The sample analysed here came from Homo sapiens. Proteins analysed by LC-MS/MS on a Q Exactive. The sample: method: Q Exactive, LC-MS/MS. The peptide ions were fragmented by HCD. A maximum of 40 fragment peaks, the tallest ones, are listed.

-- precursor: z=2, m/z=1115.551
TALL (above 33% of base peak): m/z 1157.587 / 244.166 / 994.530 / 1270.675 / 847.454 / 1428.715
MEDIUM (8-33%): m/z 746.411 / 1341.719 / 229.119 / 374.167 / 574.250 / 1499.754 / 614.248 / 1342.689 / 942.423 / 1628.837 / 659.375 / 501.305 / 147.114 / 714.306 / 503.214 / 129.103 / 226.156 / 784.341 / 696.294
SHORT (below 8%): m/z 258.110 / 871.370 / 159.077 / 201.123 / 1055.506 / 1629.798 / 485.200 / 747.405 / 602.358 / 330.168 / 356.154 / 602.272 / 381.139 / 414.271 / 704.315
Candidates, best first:
- VETGSQEASAIYFTSGTSGLPK (confidence 0.99)
Mods: none
Explained intensity: 79%
Bond coverage: 15 of 21
Assignments: 147.114 y1 +K, 244.166 y2 +P, 414.271 y4 +GL, 501.305 y5 +S, 602.358 y6 +T, 659.375 y7 +G, 746.411 y8 +S, 847.454 y9 +T, 994.530 y10 +F, 1157.587 y11 +Y, 1270.675 y12 +I, 1341.719 y13 +A, 1628.837 y16 +EAS, 229.119 b2 +VE, 330.168 b3 +T, 602.272 b6 +GSQ, 129.103 y1-H2O, 226.156 y2-H2O, 714.306 b7-NH3, 784.341 b8-H2O, 871.370 b9-H2O, 942.423 b10-H2O, 1055.506 b11-H2O, 201.123 a2, 159.077 internal TG, 258.110 internal QE, 374.167 internal TGSQ